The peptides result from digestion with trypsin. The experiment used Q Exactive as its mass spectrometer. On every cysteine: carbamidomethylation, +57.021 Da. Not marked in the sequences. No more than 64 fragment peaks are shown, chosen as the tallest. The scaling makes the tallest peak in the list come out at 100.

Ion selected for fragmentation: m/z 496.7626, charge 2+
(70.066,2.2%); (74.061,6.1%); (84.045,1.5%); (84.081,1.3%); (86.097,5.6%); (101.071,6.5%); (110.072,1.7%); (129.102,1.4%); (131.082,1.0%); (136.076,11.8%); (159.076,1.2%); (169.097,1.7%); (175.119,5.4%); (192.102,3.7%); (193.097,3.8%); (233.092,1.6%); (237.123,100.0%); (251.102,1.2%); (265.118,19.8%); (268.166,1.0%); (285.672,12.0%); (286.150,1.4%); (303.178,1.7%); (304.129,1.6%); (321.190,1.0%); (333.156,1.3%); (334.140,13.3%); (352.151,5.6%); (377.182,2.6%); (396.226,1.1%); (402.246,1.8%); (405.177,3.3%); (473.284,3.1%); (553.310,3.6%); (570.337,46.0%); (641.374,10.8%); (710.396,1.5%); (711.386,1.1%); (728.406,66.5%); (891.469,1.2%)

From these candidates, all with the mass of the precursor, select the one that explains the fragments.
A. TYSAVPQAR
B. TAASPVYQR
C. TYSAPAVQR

Answer: C
Tally of matched b and y ions: 9 for A, 3 for B and 12 for C.

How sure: almost certain
Peak assignments: 237.123 a2, 728.406 y7, 570.337 y5, 265.118 b2, 334.140 b3-H2O, 285.672 y5++, 136.076 imm. Y, 641.374 y6, 101.071 imm. Q, 74.061 a1, 352.151 b3, 175.119 y1, 553.310 y5-NH3, 405.177 b4-H2O, 473.284 y4, 70.066 imm. P, 402.246 y3, 303.178 y2, 169.097 internal AP, 233.092 internal YS-H2O, 84.045 imm. Q-NH3, 710.396 y7-H2O, 286.150 y2-NH3, 159.076 internal SA, 251.102 internal YS, 891.469 y8, 711.386 y7-NH3, 396.226 internal PAVQ, 131.082 internal SA-CO, 321.190 y6++, 268.166 internal PAV